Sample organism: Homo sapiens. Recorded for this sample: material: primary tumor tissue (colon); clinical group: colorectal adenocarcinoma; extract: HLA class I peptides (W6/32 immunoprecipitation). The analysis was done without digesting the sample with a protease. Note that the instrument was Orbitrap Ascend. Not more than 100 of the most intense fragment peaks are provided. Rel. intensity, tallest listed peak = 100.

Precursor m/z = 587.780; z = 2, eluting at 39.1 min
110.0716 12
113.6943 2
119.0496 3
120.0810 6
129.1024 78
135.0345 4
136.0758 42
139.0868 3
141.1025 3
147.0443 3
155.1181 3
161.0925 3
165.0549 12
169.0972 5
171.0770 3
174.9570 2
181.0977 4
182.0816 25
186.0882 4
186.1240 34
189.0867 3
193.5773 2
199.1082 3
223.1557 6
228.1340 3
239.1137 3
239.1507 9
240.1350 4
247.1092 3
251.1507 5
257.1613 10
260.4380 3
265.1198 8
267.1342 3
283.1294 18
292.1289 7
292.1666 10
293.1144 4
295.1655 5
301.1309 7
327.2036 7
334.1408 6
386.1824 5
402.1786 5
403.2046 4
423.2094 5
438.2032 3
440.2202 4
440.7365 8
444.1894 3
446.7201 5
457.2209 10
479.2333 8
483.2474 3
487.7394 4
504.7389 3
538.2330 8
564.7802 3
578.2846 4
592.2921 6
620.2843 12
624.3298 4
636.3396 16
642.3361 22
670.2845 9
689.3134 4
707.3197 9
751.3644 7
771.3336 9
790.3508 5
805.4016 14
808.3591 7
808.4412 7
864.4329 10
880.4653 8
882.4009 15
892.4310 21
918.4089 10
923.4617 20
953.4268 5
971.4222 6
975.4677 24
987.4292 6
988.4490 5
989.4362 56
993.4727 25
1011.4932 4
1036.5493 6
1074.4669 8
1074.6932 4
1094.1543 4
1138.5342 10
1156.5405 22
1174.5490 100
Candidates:
- GKAFTHYSTY 0.99
Modifications: none
Formula: C55H75N13O16
Share of listed intensity explained: 52%
Bond coverage: 8 of 9
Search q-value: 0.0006
From protein: Zinc finger protein 460 (ZNF460, Q14592)
Organism: Homo sapiens
Neutral mass: 1173.545 Da
Order not shown by the fragments: G1-K2
Fragment ions: 1174.55 -> precursor, 989.44 -> y8, 136.08 -> immonium Y, 186.12 -> b2, 182.08 -> y1, 993.47 -> b9, 975.47 -> b9-H2O, 642.34 -> b6, 892.43 -> b8, 283.13 -> y2, 805.40 -> b7, 110.07 -> immonium H, 457.22 -> internal AFTH, 257.16 -> b3, 918.41 -> y7, 239.15 -> b3-H2O, 771.33 -> y6, 670.28 -> y5, 265.12 -> y2-H2O, 120.08 -> immonium F, 971.42 -> y8-H2O, 402.18 -> internal THY, 169.10 -> b2-NH3, 386.18 -> internal FTH, 446.72 -> b8++, 624.33 -> b6-H2O, 240.14 -> b3-NH3, 403.20 -> b7++, 438.20 -> b8-NH3++
Another precursor seems to contribute: YKMDPTKQY (2+, m/z 587.29): 292.17 -> b2, 423.21 -> b3, 538.23 -> b4, 636.34 -> y5, 751.36 -> y6, 864.43 -> b7, 882.40 -> y7